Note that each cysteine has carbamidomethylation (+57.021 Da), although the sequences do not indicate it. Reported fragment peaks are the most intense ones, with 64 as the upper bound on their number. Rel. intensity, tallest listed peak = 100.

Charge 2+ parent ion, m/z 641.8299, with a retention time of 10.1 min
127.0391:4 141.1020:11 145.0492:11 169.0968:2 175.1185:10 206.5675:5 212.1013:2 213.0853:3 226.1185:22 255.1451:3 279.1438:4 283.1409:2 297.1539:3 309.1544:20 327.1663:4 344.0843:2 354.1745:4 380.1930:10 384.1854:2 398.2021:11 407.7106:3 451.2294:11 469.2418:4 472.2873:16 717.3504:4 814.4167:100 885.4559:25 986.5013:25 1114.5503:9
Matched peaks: {"y1 +R": 175.1185, "y6": 717.3504, "y7 +P": 814.4167, "y7++": 407.7106, "y8 +A": 885.4559, "y9 +T": 986.5013, "y10 +Q": 1114.5503, "b2 +AP": 169.0968, "b3 +Q": 297.1539, "b4 +T": 398.2021, "b5 +A": 469.2418, "b3-H2O": 279.1438, "b4-H2O": 380.1930, "b5-H2O": 451.2294, "a2": 141.1020, "internal PQ": 226.1185, "internal PQT-H2O": 309.1544, "internal PQT": 327.1663, "internal PSAQ": 384.1854}
Candidate: APQTAPSAQQQR
Conf.: confident, 99%
Calculated monoisotopic mass: 1281.6426 Da
Precursor mass error: +2.1 ppm
Share of listed intensity explained: 84%
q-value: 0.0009
Protein match: Calcium-responsive transactivator (SS18L1, O75177)
Protein positions: 371-382
Precursor neutral mass: 1281.645 Da
Residues whose order the peaks leave open: A1-P2, S7-Q11

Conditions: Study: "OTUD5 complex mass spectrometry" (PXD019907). The origin of the sample is Homo sapiens. Affinity purification of Flag-tagged OTUD5 from nuclear extracts of a stable Hep3B cell line to identify interacting proteins, in particular E3 ubiquitin ligases. Sample conditions: strain: Hep3B; material: nuclear extract; genotype: stable Flag-OTUD5 overexpression; treatment: bait: Flag-OTUD5; medium: DMEM with 10% FBS; extract: anti-Flag M2 immunoprecipitation. enzyme=trypsin. Run on Q Exactive HF, fragmented with HCD.